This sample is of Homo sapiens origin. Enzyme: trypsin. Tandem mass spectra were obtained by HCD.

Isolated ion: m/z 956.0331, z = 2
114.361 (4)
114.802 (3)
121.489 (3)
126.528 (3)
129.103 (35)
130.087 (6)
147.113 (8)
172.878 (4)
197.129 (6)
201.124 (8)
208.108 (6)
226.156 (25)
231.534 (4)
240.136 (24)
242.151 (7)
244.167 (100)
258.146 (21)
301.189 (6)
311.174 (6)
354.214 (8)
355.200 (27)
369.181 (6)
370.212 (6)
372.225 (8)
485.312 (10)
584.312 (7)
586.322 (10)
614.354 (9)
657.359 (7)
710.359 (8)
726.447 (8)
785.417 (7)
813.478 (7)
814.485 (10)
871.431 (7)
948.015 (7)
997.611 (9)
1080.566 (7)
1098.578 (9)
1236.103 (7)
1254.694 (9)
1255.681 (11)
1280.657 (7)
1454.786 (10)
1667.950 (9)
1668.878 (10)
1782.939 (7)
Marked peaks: 244.17 is y2+, 129.10 is y1-H2O+, 355.20 is y3-NH3+, 226.16 is y2-H2O+, 240.14 is b2-H2O+, 258.15 is b2+, 485.31 is y4+, 586.32 is b6+, 1098.58 is b11+, 997.61 is y9+, 1254.69 is y11+, 201.12 is int SL, 354.21 is y3-H2O+, 726.45 is y6+, 147.11 is y1+, 372.23 is y3+, 813.48 is y7+, 1080.57 is b11-H2O+, 1782.94 is y17+, 785.42 is b8+, 584.31 is b12-H2O++, 242.15 is int IQ, 657.36 is b7+, 370.21 is int QLQ, 130.09 is y1-NH3+
Rank 1: KESLGAAQEALSIQLQPK
Confidence in the match: 99%
Modifications: none; Taxon: Homo sapiens; Order taken from the database: S3-A6, A10-L11, I13-Q14